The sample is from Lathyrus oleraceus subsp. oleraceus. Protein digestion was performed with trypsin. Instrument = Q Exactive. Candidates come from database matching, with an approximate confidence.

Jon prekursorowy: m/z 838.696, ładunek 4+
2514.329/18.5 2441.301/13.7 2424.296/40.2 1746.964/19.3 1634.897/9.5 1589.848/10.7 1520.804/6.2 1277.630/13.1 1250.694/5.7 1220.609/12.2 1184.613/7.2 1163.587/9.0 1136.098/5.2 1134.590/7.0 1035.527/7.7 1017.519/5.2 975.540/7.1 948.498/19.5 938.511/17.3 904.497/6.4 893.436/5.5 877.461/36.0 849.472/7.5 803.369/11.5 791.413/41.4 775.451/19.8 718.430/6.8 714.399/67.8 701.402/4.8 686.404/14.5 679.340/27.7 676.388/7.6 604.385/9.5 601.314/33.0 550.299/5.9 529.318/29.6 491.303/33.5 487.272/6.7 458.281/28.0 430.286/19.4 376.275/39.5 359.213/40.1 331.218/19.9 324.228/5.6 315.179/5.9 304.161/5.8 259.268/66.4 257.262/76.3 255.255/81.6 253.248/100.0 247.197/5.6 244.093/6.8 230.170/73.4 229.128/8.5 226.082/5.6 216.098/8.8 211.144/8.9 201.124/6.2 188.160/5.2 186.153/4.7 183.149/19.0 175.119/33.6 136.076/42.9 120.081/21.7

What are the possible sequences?
(+229.16)-QENLYASQGGPIILSQIENEYGNIDK(+229.16)
Chance of being right: 0.98

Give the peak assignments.
136.076: Imm-Y; 230.170: intact tag; 324.228: PII internal; 376.275: y1; 487.272: b2; 491.303: y2; 601.314: b3; 604.385: y3; 686.404: a4; 701.402: y4-NH3; 714.399: b4; 718.430: y4; 775.451: y5; 849.472: a5; 877.461: b5; 938.511: y6; 948.498: b6; 1017.519: b7-H2O; 1035.527: b7; 1163.587: b8; 1220.609: b9; 1277.630: b10

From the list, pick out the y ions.
y1, y2, y3, y4, y5 and y6.